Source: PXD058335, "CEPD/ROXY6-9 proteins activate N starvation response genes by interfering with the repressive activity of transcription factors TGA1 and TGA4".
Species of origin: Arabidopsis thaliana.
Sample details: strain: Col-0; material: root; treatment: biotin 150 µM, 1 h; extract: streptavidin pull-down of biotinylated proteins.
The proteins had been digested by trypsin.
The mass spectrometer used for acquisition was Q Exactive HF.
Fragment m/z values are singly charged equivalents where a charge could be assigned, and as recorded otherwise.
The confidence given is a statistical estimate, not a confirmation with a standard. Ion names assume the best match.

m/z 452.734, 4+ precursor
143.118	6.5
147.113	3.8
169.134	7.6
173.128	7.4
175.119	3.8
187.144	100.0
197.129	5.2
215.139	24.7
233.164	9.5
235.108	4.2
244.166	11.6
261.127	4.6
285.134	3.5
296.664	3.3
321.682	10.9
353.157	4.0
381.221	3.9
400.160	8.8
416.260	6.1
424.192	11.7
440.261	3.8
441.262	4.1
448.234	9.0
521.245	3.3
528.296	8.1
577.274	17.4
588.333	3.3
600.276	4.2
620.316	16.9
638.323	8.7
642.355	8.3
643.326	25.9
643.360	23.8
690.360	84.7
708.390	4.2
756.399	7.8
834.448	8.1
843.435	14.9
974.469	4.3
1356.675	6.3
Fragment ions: {"y1": 147.113, "a2": 187.144, "b2-H2O": 197.129, "b2": 215.139, "y2": 244.166, "int(FH)": 285.134, "int(SGHA)": 353.157, "y3": 381.221, "int(DFH)": 400.160, "precursor-H2O⁴⁺": 448.234, "y4": 528.296, "b7-H2O": 620.316, "b7": 638.323, "y5": 643.326, "y6": 756.399, "b9": 834.448, "y7": 843.435, "y8": 974.469}
Ranked matches:
* TISGHAAPVMSIDFHPK (confidence 99%)
Modifications: none; Elemental formula: C81H126N22O23S; Monoisotopic mass: 1806.9087 Da; Intensity explained: 53%; Backbone bonds with an ion: 10 of 16; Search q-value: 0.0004; Stretches of unproven order: T1-I2, S3-A7, P8-V9